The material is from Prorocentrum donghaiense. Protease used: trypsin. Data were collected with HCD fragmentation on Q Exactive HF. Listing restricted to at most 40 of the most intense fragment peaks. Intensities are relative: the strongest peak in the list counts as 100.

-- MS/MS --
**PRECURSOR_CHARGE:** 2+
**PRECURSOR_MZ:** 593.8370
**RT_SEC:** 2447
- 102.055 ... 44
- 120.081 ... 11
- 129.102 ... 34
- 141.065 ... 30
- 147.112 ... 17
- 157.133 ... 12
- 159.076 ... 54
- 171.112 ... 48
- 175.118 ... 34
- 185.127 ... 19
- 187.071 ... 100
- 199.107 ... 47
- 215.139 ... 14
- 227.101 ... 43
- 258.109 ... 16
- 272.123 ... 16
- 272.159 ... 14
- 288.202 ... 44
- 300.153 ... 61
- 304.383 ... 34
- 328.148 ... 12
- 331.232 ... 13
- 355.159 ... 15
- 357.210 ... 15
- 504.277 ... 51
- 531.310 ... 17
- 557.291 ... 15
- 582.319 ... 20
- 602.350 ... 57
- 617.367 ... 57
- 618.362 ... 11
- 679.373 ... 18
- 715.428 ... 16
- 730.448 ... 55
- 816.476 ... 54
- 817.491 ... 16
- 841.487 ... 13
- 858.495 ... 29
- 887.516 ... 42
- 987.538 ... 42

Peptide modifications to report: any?
Modifications to report: none.

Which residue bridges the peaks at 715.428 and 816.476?
Subtraction gives 101.048, which matches the residue mass of threonine (T) (101.048).

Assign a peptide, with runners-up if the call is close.
- GEIATLAAEIAK [0.99]

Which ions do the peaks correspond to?
imm E = 102.055; y1-H2O = 129.102; y1 = 147.112; a2 = 159.076; b2 = 187.071; AAE internal = 272.123; a3 = 272.159; b3 = 300.153; y3 = 331.232; ATLA internal = 357.210; y5 = 531.310; y6 = 602.350; y7 = 715.428; y8 = 816.476; y9 = 887.516

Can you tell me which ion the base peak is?
m/z 187.071 is b2: the first 2 residues (GE), charge 1+.

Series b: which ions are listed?
b2 and b3.

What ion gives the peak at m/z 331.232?
At m/z 331.232: y3, corresponding to the last 3 residues (IAK), charge 1+.

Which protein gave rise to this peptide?
Cilia- and flagella-associated protein 206 (PCOR1329_LOCUS70294, A0ABN9WSZ1, Prorocentrum cordatum), residues 92 to 103.